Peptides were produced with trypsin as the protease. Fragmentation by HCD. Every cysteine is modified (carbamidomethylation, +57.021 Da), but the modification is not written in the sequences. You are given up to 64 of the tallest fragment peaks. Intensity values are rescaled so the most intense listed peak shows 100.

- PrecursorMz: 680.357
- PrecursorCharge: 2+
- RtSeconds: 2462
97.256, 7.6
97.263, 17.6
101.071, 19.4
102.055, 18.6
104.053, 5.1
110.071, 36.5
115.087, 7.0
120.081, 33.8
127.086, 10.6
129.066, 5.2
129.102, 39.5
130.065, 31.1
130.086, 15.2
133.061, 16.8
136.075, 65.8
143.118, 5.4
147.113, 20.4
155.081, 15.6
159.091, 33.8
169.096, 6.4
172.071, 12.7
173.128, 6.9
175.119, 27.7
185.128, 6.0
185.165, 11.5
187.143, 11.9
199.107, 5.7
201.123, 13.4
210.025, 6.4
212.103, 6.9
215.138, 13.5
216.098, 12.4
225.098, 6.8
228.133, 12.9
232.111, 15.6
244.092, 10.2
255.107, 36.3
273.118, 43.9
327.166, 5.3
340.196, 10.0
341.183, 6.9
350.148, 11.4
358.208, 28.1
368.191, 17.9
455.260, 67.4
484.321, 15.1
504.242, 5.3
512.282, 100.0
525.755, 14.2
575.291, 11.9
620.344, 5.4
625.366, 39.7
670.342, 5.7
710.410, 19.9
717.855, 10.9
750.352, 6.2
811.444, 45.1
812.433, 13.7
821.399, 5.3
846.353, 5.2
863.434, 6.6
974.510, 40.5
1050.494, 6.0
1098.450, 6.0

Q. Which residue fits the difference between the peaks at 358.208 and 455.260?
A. For a gap of 97.052, the match is proline (P), with residue mass 97.053.

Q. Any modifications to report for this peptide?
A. No, nothing to report.

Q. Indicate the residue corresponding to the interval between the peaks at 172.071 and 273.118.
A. Taking the difference yields 101.047, in agreement with threonine (T), residue mass 101.048.

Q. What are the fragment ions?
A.
mz,ion
147.113,y1
358.208,y4
455.260,y5
512.282,y6
625.366,y7
811.444,y8
974.510,y9
172.071,b2
273.118,b3
129.102,y1-H2O
130.086,y1-NH3
340.196,y4-H2O
341.183,y4-NH3
255.107,b3-H2O
368.191,b4-H2O
127.086,GP-CO internal
155.081,GP internal
187.143,TL-CO internal
212.103,PGG internal
215.138,TL internal
216.098,NT internal
350.148,YW internal
136.075,imm. Y
159.091,imm. W

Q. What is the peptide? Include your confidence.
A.
1. GNTLYWIGPPGGK 99%

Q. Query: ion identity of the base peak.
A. The peak at m/z 512.282 belongs to y6, i.e. the last 6 residues (GPPGGK), charge 1+.